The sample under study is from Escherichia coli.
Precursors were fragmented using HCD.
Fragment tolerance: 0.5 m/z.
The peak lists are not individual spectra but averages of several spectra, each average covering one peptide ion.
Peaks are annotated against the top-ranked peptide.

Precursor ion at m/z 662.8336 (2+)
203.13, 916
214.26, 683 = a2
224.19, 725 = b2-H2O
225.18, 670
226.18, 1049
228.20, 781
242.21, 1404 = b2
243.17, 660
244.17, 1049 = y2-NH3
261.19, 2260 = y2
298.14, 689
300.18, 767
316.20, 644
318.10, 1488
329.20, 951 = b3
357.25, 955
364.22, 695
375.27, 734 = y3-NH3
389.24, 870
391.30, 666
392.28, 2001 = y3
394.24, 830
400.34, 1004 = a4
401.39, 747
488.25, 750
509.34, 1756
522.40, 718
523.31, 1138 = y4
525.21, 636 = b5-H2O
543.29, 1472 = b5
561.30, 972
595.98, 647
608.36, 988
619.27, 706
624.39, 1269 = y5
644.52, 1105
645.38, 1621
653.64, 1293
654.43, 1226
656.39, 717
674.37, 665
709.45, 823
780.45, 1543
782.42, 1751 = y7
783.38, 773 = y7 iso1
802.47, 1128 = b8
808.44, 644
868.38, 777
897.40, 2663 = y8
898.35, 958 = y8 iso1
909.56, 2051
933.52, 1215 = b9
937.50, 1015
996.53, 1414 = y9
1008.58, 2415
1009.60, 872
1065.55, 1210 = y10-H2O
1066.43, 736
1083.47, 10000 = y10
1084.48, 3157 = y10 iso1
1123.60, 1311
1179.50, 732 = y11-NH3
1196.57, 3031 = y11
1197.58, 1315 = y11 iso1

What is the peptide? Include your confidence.
KISVDSATMMNK (confidence 99%)

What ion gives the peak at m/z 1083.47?
m/z 1083.47 is identified as y10, representing the last 10 residues (SVDSATMMNK), charge 1+.

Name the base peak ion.
The annotation at m/z 1083.47 is y10, which stands for the last 10 residues (SVDSATMMNK), charge 1+.

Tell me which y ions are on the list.
y2, y3, y4, y5, y7, y8, y9, y10 and y11.